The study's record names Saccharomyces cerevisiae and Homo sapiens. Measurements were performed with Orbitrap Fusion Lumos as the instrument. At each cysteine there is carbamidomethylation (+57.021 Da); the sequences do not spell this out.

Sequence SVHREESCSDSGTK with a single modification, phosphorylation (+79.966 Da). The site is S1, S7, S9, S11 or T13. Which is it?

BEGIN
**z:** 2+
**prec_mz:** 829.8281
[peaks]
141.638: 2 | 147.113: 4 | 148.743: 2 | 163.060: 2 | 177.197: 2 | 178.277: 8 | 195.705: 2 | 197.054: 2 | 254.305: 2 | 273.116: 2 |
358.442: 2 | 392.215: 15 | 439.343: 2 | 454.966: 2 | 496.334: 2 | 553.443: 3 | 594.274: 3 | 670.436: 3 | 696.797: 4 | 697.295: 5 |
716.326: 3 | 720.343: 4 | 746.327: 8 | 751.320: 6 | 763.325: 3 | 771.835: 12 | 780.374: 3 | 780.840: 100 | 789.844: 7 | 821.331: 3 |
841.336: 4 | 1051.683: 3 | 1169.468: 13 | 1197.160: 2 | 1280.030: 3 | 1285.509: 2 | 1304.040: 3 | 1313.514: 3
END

S1 is the modified position, so the peptide reads S(ph)VHREESCSDSGTK. Ion evidence (y12 2+ at 696.797, y13 2+ at 746.327 and y8 at 841.336) fits S1, not S7. What is seen for y12 2+ at 696.797, y13 2+ at 746.327 and y8 at 841.336 fits S1 and does not fit S9. With the modification on S1 there is a fit to y4 at 392.215, y12 2+ at 696.797 and y13 2+ at 746.327; with it on S11 there is not.

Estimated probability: 99%
Fragment annotation:
147.11 → y1
392.22 → y4
594.27 → y6
696.80 → y12 2+
697.30 → y12 2+ 13C
720.34 → b6-H3PO4
746.33 → y13 2+
780.84 → p-H3PO4 2+
841.34 → y8
1169.47 → b10-H3PO4
1313.51 → b12-H3PO4